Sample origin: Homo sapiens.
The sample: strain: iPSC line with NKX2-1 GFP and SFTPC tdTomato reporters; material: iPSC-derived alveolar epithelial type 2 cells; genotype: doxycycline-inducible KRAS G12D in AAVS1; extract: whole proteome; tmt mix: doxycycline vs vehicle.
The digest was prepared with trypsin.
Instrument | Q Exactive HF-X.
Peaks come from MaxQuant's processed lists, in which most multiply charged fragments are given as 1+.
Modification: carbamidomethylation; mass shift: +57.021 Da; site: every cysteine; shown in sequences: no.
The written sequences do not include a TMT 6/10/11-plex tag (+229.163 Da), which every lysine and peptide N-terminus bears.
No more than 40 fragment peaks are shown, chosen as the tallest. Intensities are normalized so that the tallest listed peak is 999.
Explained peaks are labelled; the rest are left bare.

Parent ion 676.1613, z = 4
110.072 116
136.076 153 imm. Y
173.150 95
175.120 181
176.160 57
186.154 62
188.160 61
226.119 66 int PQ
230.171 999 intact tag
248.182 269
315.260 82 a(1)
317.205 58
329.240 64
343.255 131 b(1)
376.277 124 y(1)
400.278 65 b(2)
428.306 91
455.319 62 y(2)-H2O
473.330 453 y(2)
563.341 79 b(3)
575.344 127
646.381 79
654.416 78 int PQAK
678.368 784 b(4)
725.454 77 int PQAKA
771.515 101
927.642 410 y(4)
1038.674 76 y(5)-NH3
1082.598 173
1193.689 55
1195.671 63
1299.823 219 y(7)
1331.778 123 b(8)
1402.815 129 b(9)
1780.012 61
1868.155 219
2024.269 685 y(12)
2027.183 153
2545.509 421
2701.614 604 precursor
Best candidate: LGYDPQAKAPFQPKPK
Estimated confidence: 99%
Mods: only the fixed ones; Monoisotopic mass: 2700.6138 Da; Precursor error: +0.8 ppm; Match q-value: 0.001; Source protein: WD repeat-containing protein 46 (WDR46, O15213); Position in protein: 540-555; Species: Homo sapiens; Order not fixed by the main ion series: P5-K8, P10-Q12, P13-K14